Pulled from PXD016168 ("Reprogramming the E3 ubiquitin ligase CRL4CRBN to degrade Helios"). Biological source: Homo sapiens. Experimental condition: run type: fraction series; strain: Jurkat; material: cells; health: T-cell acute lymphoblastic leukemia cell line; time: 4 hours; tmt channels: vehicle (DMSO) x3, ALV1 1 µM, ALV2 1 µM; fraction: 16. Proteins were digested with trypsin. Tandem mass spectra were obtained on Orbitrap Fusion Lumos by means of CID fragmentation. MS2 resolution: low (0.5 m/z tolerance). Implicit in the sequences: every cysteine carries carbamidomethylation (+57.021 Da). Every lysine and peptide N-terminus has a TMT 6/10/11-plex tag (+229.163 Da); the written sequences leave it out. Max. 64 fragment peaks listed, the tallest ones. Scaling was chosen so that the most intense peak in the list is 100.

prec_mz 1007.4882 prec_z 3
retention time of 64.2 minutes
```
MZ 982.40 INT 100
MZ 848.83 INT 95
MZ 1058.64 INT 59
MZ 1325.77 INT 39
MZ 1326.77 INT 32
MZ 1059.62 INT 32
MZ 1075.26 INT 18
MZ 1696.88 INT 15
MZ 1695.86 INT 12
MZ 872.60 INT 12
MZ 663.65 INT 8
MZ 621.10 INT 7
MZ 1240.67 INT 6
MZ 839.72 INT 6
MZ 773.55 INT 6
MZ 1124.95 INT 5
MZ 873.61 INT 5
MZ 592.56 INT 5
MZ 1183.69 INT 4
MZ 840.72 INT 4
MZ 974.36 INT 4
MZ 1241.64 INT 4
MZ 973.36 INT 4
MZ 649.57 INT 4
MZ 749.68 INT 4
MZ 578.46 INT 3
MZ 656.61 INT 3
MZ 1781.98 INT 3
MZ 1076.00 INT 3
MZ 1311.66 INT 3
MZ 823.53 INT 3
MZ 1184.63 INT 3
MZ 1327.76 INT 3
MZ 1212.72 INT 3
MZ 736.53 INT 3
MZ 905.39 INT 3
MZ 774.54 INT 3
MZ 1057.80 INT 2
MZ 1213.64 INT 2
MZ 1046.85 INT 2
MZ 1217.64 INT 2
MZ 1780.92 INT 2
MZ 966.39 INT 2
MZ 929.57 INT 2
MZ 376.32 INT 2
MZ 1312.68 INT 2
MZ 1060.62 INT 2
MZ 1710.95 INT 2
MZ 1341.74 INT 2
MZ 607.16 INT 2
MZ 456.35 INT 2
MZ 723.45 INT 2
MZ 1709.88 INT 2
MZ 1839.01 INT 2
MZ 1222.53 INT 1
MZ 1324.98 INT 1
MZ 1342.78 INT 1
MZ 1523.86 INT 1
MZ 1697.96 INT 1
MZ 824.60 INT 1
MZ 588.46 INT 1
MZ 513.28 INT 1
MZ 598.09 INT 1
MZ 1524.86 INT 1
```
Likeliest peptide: GTEAGQVGEPGIPTGEAGP(+15.99)SCSSASDK
Confidence: 70%
Fragment ions: 578.46 (y3), 588.46 (b4), 592.56 (y9(2+)), 621.10 (y10(2+)), 649.57 (y4), 656.61 (y11(2+)), 736.53 (y5), 749.68 (y13(2+)), 773.55 (b6), 774.54 (b6 iso1), 823.53 (y6), 824.60 (y6 iso1), 848.83 (y15(2+)), 872.60 (b7), 873.61 (b7 iso1), 929.57 (b8), 982.40 (y18(2+)), 1046.85 (y19(2+)), 1058.64 (b9), 1059.62 (b9 iso1), 1075.26 (y20(2+)), 1183.69 (y9), 1184.63 (y9 iso1), 1212.72 (b11), 1213.64 (b11 iso1), 1240.67 (y10), 1241.64 (y10 iso1), 1311.66 (y11), 1312.68 (y11 iso1), 1325.77 (b12), 1326.77 (b12 iso1), 1523.86 (b14), 1524.86 (b14 iso1), 1695.86 (y15), 1696.88 (y15 iso1), 1709.88 (b16), 1710.95 (b16 iso1), 1780.92 (b17)